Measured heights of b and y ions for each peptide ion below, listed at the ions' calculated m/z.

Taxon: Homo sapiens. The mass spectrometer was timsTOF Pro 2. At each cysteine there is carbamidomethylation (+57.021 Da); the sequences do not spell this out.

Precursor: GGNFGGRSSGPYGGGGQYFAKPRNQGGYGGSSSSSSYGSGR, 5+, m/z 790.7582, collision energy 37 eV
376.194	46	y4
487.726	55	b11^2+
539.257	78	y5
626.279	50	b14^2+
626.289	40	y6
654.789	60	b15^2+
713.321	49	y7
733.338	31	b8
800.353	50	y8
820.370	45	b9
877.391	43	b10
887.385	4	y9
974.417	23	y10
974.431	100	y20^2+
974.444	45	b11
1061.449	28	y11
1147.531	42	y23^2+
1175.492	33	y13
1185.560	4	b24^2+
1488.680	25	b31^2+

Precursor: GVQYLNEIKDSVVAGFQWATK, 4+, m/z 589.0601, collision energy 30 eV
505.277	100	y4
523.287	56	b9^2+
633.336	56	y5
673.851	79	b12^2+
780.404	47	y6
837.425	6	y7
908.462	29	y8
917.473	28	b8
1007.531	27	y9
1247.627	6	b11

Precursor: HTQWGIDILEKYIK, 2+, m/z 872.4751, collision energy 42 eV
239.114	100	b2
260.197	27	y2
367.172	23	b3
423.260	17	y3
551.355	34	y4
553.252	10	b4
680.398	21	y5
723.357	17	b6
793.482	26	y6
838.384	33	b7
906.566	9	y7
951.468	28	b8
1191.698	33	y10
1193.595	29	b10
1321.690	19	b11

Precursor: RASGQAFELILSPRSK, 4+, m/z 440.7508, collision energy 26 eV
234.145	55	y2
372.199	29	b4
487.299	45	y4
500.258	29	b5
571.295	52	b6
574.331	60	y5
595.351	38	y10^2+
630.869	71	y11^2+
687.415	100	y6
718.363	49	b7
800.499	29	y7
913.583	42	y8

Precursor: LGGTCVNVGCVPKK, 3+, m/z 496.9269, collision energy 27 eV
228.134	11	b3
275.208	58	y2
329.182	45	b4
372.261	100	y3
394.228	85	y7^2+
451.250	53	y8^2+
471.329	44	y4
489.213	77	b5
500.784	84	y9^2+
580.799	56	y10^2+
588.281	54	b6
631.323	63	y11^2+
631.360	77	y5
659.834	64	y12^2+
671.834	52	b13^2+
688.345	77	y13^2+
688.381	88	y6
702.324	52	b7
787.449	66	y7
858.414	43	b9
901.492	84	y8
1000.561	52	y9
1018.444	34	b10
1160.591	36	y10
1261.639	12	y11